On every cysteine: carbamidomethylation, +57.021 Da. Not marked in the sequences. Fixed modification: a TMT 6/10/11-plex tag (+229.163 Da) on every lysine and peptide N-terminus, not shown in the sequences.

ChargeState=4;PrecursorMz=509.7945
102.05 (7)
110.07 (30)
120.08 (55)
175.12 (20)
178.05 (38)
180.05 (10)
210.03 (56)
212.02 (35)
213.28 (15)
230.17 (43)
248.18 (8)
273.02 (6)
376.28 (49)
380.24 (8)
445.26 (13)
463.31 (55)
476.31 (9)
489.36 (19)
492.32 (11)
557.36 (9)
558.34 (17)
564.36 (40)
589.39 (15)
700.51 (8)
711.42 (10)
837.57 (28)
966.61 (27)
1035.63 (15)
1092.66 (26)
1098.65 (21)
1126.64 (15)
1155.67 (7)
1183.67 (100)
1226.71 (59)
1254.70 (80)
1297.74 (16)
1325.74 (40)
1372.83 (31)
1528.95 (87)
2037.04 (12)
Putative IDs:
1. LKHECGAAFTSK, probability 99%
Modified residues: only the fixed ones
Calculated monoisotopic mass: 2035.1493 Da
Precursor error: -0.2 ppm
Explained intensity: 60%
Bonds covered: 10 of 11
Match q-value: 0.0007
Order not fixed by the main ion series: L1-K2
Assignments:
- b6+, 1183.67
- b7+, 1254.70
- a7+, 1226.71
- F immonium, 120.08
- y2+, 463.31
- y1+, 376.28
- whole tag, 230.17
- y3+, 564.36
- b8+, 1325.74
- H immonium, 110.07
- b3+, 837.57
- b4+, 966.61
- a5+, 1098.65
- a8+, 1297.74
- b5+, 1126.64
- y4+, 711.42
- b2+, 700.51
- E immonium, 102.05
- a6+, 1155.67

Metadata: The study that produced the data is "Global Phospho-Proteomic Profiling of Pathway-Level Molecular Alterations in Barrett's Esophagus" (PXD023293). The biological material was derived from Homo sapiens. Experimental condition: material: esophageal biopsy; multiplexed: Barrett's esophagus, paired adjacent normal and non-Barrett's control biopsies. The digesting enzyme was trypsin. The instrument in this experiment was Q Exactive HF-X. The peak lists were processed by MaxQuant, which moves fragments of known charge to their 1+ m/z.